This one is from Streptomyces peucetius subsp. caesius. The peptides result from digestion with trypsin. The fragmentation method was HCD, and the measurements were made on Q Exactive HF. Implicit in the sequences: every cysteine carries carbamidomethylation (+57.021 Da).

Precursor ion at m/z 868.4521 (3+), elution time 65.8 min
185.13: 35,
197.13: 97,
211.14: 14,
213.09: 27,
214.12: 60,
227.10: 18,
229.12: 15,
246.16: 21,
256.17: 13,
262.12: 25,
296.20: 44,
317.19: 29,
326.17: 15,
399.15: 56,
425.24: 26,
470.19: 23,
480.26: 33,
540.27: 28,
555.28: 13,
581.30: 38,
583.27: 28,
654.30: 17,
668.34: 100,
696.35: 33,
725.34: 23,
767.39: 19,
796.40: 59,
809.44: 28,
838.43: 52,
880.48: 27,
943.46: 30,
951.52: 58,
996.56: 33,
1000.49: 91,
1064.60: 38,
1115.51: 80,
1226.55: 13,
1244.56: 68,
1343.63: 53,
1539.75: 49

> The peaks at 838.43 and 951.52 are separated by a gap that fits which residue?
A difference of 113.09 is observed; it matches leucine or isoleucine (L/I), residue mass 113.08.

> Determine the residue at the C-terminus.
That is arginine (R).

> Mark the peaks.
| m/z | ion |
|---|---|
| 246.16 | y2 +AR |
| 317.19 | y3 +A |
| 480.26 | y4 +Y |
| 581.30 | y5 +T |
| 668.34 | y6 +S |
| 796.40 | y7 +Q |
| 943.46 | y8 +F |
| 1000.49 | y9 +G |
| 1115.51 | y10 +D |
| 1244.56 | y11 +E |
| 1343.63 | y12 +V |
| 1539.75 | y14 +PV |
| 185.13 | b2 +LA |
| 256.17 | b3 +A |
| 838.43 | b9 |
| 951.52 | b10 +L |
| 1064.60 | b11 +L |
| 1226.55 | y11-H2O |
| 197.13 | int. PV |
| 211.14 | int. LP |
| 227.10 | int. PE |
| 229.12 | int. VE |
| 296.20 | int. PVV |
| 399.15 | int. PEGD |
| 425.24 | int. PVVE |
| 470.19 | int. PEGDA |
| 540.27 | int. PVVED |
| 583.27 | int. PEGDAL |

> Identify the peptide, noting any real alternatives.
1) LAAPEGDALLLPVVEDGFQSTYAAR (firm, 99%)

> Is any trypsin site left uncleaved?
No site was missed.

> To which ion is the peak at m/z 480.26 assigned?
The peak at m/z 480.26 is y4: the last 4 residues (YAAR), charge 1+.

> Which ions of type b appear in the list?
b2, b3, b9, b10 and b11.

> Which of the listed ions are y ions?
y2, y3, y4, y5, y6, y7, y8, y9, y10, y11, y12 and y14.